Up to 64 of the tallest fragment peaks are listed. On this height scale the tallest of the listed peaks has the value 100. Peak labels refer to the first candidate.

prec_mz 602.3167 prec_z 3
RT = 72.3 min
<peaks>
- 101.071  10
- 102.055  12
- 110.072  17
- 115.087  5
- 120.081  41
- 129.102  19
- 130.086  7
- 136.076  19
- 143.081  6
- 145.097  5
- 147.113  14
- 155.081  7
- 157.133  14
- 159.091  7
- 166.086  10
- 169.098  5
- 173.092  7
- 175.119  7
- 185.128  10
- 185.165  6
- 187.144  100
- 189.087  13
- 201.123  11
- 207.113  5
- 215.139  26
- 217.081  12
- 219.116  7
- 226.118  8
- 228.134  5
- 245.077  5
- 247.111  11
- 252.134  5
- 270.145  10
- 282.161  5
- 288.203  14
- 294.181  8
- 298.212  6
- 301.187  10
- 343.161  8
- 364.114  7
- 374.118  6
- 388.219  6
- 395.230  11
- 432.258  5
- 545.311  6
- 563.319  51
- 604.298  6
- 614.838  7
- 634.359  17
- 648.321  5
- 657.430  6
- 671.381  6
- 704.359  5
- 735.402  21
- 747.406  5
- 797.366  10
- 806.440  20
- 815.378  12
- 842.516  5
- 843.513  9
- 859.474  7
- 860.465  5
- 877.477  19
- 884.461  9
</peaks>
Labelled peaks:
imm E	102.055
AA-CO internal	115.087
imm F	120.081
y1-H2O	129.102
y1-NH3	130.086
AA internal	143.081
AT-CO internal	145.097
y1	147.113
AT-H2O internal	155.081
IA-CO internal	157.133
AP internal	169.098
AT internal	173.092
IA internal	185.128
a2	187.144
b2	215.139
DE-CO internal	217.081
IGG internal	228.134
DE internal	245.077
TAP-H2O internal	252.134
TAP internal	270.145
y5(2+)	282.161
y2	294.181
GGLD internal	343.161
DEE internal	374.118
y3	395.230
y5-H2O	545.311
y5	563.319
y6	634.359
y7	735.402
b8-H2O	797.366
y8	806.440
b8	815.378
y9-H2O	859.474
y9	877.477
Peptide: TIGGLDEEIAATAPATFK
Confidence: 99%
Lower-ranked matches: none close
Mods: none; Calculated mass: 1803.9254 Da; Share of listed intensity explained: 68%; Cleavages seen: 10 of 17; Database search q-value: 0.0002; Observed mass: 1803.928 Da

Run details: The sample is from Drosophila melanogaster. Protein cleavage by trypsin. Spectra were acquired by HCD fragmentation; the instrument was Q Exactive.